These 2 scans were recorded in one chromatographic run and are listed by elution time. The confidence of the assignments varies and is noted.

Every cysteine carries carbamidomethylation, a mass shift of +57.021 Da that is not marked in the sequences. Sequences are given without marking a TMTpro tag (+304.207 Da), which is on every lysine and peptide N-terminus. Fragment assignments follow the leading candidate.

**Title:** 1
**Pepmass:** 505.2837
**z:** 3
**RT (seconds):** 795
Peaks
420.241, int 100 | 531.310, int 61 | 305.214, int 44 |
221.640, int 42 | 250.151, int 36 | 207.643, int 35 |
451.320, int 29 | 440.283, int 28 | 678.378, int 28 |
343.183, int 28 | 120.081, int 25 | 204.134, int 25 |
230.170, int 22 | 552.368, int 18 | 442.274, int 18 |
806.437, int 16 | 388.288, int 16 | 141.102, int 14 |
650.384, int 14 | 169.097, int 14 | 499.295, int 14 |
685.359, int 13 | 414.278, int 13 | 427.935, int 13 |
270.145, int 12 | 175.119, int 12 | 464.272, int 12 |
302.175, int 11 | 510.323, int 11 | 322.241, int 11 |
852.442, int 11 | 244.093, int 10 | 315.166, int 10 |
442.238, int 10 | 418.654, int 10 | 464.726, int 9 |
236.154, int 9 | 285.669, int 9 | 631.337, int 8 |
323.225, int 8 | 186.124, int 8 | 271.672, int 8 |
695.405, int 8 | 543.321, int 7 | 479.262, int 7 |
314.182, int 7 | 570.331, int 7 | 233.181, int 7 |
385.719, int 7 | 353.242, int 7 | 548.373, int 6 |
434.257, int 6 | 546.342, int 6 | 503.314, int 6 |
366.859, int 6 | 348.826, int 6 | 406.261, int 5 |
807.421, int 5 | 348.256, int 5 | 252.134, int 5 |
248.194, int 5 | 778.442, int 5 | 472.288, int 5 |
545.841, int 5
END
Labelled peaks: -
Plausible peptides: no peptide assigned

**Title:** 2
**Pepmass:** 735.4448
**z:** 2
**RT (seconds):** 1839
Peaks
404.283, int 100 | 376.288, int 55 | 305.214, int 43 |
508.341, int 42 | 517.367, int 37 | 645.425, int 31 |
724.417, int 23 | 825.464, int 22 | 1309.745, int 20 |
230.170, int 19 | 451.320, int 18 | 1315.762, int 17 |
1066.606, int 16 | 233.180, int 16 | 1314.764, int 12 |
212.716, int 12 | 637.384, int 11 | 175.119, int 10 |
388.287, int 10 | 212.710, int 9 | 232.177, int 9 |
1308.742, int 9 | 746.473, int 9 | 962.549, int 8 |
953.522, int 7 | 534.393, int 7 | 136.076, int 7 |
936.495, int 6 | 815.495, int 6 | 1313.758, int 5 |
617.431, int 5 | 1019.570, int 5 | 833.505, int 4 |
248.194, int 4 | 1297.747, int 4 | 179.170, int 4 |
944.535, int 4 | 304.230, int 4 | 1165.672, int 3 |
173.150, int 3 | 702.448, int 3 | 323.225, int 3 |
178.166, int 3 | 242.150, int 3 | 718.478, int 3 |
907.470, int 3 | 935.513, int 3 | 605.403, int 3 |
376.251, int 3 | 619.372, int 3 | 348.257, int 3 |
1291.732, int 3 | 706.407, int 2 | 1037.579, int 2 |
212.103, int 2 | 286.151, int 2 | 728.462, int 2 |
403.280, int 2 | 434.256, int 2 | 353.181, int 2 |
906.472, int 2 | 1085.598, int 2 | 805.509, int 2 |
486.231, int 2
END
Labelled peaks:
mz,ion
451.320,y1
508.341,y2
637.384,y3
724.417,y4
1066.606,y8
404.283,b1
746.473,b5
833.505,b6
962.549,b7
1019.570,b8
619.372,y3-H2O
706.407,y4-H2O
728.462,b5-H2O
815.495,b6-H2O
944.535,b7-H2O
376.288,a1
718.478,a5
805.509,a6
305.214,intact tag
Plausible peptides:
1. VSAIASEGK | 0.75

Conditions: Species sampled: Rattus norvegicus. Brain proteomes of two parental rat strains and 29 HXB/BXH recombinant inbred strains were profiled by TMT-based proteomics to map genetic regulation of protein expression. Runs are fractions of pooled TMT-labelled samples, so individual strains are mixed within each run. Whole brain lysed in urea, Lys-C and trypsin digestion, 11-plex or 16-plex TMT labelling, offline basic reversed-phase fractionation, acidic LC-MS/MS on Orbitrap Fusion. Sample details: material: whole brain. Digestion: trypsin. These are HCD spectra acquired on Orbitrap Fusion.